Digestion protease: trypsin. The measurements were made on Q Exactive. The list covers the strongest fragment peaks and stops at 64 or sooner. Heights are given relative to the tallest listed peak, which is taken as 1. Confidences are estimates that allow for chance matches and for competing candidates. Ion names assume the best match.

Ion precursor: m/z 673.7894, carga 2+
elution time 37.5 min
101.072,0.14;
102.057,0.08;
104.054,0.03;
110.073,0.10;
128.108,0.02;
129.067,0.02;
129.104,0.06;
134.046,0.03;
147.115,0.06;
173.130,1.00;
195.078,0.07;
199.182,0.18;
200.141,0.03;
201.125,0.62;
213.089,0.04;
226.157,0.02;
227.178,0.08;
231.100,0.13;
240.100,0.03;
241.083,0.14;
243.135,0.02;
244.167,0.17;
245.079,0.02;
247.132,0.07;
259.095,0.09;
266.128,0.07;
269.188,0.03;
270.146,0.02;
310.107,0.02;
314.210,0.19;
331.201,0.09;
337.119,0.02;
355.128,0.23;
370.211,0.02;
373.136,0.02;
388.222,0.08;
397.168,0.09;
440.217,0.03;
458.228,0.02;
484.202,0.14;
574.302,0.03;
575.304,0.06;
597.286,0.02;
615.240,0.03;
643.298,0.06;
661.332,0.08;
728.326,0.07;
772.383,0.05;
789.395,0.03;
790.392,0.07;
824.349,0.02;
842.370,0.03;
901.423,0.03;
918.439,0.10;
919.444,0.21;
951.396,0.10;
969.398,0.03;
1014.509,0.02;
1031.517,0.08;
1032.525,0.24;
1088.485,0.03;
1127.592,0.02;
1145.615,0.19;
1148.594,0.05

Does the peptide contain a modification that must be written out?
None.

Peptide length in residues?
Its length is 11 residues.

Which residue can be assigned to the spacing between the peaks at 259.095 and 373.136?
Measured gap 114.041 versus residue mass 114.043: a match to asparagine (N).

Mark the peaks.
134.046 (y1 +D), 247.132 (y2 +L), 643.298 (y5 +HQM), 1088.485 (y9), 259.095 (b2 +EE), 373.136 (b3 +N), 969.398 (b8), 241.083 (b2-H2O), 355.128 (b3-H2O), 951.396 (b8-H2O), 102.057 (a1), 231.100 (a2), 101.072 (immonium Q), 104.054 (immonium M), 110.073 (immonium H)

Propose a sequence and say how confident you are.
EENLSMHQMLD
Match confidence: confident, 99%
Alternative assignments: none

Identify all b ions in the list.
b2, b3 and b8.

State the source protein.
Isoform 2 of Tropomyosin alpha-1 chain (Tpm1, P58771-2), residues 265 to 275; the same sequence is also encoded elsewhere (other genes: 2).

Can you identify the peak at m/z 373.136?
m/z 373.136 is b3: the first 3 residues (EEN), charge 1+.